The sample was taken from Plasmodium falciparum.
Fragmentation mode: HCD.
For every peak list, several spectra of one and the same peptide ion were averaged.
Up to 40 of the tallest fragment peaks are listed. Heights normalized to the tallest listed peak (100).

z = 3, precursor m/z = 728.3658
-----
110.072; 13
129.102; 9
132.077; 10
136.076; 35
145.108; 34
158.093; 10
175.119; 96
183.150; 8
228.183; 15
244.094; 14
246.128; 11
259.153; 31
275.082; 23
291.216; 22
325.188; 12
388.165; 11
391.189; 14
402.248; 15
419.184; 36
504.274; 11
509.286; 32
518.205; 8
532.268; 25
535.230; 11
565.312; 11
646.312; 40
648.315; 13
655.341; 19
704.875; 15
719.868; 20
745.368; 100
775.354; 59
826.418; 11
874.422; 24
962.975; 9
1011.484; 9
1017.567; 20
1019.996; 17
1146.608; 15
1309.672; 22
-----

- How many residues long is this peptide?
  15 residues in total.

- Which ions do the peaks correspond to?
  175.119 y1 | 535.230 y4 | 648.315 y5 | 745.368 y6 | 1017.567 y7 | 509.286 y7++ | 1146.608 y8 | 1309.672 y9 | 655.341 y9++ | 704.875 y10++ | 826.418 y12++ | 962.975 y14++ | 259.153 b1 | 419.184 b2 | 532.268 b3 | 646.312 b4 | 775.354 b5 | 874.422 b6 | 719.868 b9++ | 158.093 y1-NH3 | 518.205 y4-NH3 | 391.189 a2 | 504.274 a3 | 244.094 int NE | 325.188 int PLN | 388.165 int C[+57.0215]LN | 402.248 int EK[+144.1021] | 565.312 int YEK[+144.1021] | 136.076 imm. Y | 145.108 intact tag

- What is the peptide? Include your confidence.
  [+144.1021]-NC[+57.0215]LNEVYEK[+144.1021]PLNMDR 0.99

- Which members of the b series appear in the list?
  b1, b2, b3, b4, b5, b6 and b9.

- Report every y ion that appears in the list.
  y1, y4, y5, y6, y7, y8, y9, y10, y12 and y14.

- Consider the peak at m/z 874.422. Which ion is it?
  m/z 874.422, ion b6, the first 6 residues (NCLNEV), charge 1+.